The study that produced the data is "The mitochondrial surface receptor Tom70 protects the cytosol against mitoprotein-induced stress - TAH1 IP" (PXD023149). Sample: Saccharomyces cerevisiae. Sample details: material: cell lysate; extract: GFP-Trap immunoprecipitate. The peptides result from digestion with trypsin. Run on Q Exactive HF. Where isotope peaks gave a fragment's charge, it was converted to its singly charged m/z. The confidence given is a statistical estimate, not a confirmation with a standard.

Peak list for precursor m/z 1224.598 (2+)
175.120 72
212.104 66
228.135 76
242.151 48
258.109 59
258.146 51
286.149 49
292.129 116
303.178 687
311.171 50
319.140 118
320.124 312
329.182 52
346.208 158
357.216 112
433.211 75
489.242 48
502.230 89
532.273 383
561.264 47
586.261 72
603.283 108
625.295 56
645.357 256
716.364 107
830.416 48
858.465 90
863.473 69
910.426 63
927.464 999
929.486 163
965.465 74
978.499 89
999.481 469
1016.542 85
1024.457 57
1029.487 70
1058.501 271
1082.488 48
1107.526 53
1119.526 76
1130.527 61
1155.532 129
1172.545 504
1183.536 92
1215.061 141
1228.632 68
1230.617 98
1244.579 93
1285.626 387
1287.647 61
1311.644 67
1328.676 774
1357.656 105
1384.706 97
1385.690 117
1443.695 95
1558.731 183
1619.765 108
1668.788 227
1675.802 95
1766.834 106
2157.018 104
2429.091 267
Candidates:
#1 N[+0.9840]GFIQSLKDDPSQSANVLGEAQK with an M+1 precursor (confidence 90%)
PTMs: deamidation on N1
Theoretical neutral mass: 2446.1976 Da
Matched intensity: 35%
Neutral mass: 2447.181 Da (M+1 peak)
Residues the ladder does not order: N1-F3, S6-K8, P11-Q13, S14-A15, N16-V17, G19-E20, A21-K23
What each peak is: {"y13": 1328.676, "y19-NH3++": 999.481, "y5": 532.273, "b3": 320.124, "y6": 645.357, "y15": 1558.731, "y3": 346.208, "a3": 292.129, "int. LKD": 357.216, "y14": 1443.695, "y8": 858.465, "y10": 1016.542, "b10": 1119.526, "b4": 433.211, "y13-NH3": 1311.644, "int. GEA": 258.109, "y3-NH3": 329.182, "y2-NH3": 258.146, "b5": 561.264}